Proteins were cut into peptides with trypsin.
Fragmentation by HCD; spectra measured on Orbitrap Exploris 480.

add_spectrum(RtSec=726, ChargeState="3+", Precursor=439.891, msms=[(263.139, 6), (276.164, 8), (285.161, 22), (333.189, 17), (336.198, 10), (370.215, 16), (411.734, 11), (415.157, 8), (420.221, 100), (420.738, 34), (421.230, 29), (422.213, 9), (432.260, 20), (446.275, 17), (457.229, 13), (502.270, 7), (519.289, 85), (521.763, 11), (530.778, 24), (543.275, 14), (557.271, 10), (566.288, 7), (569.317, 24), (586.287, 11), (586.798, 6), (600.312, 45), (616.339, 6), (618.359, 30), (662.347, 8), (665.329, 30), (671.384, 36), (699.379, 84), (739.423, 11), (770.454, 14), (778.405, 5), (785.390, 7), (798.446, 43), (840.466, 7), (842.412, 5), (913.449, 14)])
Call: EQGYTGIHTVGR - 0.98
Mods: none | Molecular formula: C56H88N18O19 | Monoisotopic mass: 1316.6473 Da | Share of listed intensity explained: 23% | Cleavages seen: 6 of 11 | Precursor neutral mass: 1316.651 Da | Stretches of unproven order: E1-Q2, G6-I7, T9-R12
Assigned peaks: {"y5 2+": 285.161, "y6-NH3 2+": 333.189, "y7 2+": 370.215, "y8-H2O 2+": 411.734, "y8 2+": 420.738, "y4": 432.260, "y9 2+": 502.270, "y10 2+": 530.778, "y5": 569.317, "y7": 739.423, "y8": 840.466}
Further peaks fit a co-eluting peptide: LRGESGVVVSTGR (3+), giving y4 420.221, y5 519.289, b6 600.312, y6 618.359, b7 699.379, b8 798.446